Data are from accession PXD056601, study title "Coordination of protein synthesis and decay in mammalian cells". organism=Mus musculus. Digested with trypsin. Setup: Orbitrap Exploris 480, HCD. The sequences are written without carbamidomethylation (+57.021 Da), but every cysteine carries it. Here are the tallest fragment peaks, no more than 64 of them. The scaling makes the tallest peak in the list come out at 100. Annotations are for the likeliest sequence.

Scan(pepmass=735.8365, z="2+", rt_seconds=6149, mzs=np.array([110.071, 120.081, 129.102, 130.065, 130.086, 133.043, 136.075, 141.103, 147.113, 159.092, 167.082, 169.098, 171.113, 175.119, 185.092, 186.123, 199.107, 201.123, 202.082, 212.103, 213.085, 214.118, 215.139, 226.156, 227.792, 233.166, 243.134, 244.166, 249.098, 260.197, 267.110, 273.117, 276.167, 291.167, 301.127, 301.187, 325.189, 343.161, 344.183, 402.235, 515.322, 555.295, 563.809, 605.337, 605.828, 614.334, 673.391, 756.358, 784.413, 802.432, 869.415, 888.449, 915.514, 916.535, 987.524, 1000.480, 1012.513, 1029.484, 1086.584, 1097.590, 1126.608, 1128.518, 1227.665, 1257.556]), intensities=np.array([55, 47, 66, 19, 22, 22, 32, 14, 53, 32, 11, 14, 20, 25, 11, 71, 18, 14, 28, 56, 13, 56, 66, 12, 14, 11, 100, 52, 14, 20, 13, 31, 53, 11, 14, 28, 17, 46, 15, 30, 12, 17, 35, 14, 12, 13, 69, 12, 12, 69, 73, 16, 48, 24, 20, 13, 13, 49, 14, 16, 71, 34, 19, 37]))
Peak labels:
  869.42 y7
  186.12 a2
  214.12 b2
  276.17 y2
  120.08 Imm-F
  343.16 b3
  1257.56 y10
  1128.52 y9
  175.12 y1
  133.04 Imm-C(cam)
Plausible peptides:
1. NVEVCPFSFDTR	0.90
Molecular formula: C64H95N17O21S; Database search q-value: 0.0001; Protein: Targeting protein for Xklp2 (Tpx2, A2APB8); Organism: Mus musculus; Residues whose order the peaks leave open: N1-V2, V4-C5, P6-D10